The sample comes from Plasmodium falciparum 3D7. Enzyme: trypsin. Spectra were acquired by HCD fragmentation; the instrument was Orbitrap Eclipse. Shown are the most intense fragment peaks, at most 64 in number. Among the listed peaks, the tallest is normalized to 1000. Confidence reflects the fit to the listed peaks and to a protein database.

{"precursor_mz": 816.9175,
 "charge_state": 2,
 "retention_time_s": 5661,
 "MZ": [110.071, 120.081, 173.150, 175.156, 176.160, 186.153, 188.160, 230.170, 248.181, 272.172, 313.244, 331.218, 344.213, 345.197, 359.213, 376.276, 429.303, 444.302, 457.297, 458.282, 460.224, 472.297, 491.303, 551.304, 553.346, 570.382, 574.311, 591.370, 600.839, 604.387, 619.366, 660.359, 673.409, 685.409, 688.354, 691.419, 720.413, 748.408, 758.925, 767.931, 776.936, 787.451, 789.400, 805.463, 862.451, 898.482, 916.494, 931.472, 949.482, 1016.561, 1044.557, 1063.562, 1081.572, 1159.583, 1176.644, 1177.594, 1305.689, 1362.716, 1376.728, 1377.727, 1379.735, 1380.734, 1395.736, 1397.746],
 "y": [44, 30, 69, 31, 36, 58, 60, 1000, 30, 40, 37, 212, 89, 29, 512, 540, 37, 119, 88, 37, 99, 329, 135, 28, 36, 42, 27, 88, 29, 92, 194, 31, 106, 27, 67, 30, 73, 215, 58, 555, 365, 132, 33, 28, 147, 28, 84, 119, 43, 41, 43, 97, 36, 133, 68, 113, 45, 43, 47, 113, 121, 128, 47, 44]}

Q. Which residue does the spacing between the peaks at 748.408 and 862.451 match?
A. Measured gap 114.043 versus residue mass 114.043: a match to asparagine (N).

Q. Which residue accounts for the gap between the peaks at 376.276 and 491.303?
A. Taking the difference yields 115.027, in agreement with aspartate (D), residue mass 115.027.

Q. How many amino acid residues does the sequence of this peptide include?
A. The peptide is 9 residues long.

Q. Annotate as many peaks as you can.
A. 376.276 y1 +K(+229.16), 491.303 y2 +D, 604.387 y3 +I, 359.213 b1 +(+229.16)-E, 472.297 b2 +L, 619.366 b3 +F, 748.408 b4 +E, 862.451 b5 +N, 673.409 y4-H3PO4, 787.451 y5-H3PO4, 916.494 y6-H3PO4, 1063.562 y7-H3PO4, 1176.644 y8-H3PO4, 931.472 b6-H3PO4, 1044.557 b7-H3PO4, 1159.583 b8-H3PO4, 331.218 a1, 444.302 a2, 591.370 a3, 720.413 a4, 767.931 p-H3PO4++, 120.081 F immonium, 230.170 whole tag

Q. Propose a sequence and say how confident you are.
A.
  (+229.16)-ELFENS(+79.97)IDK(+229.16) - 99%

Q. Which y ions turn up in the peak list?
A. y1, y2 and y3.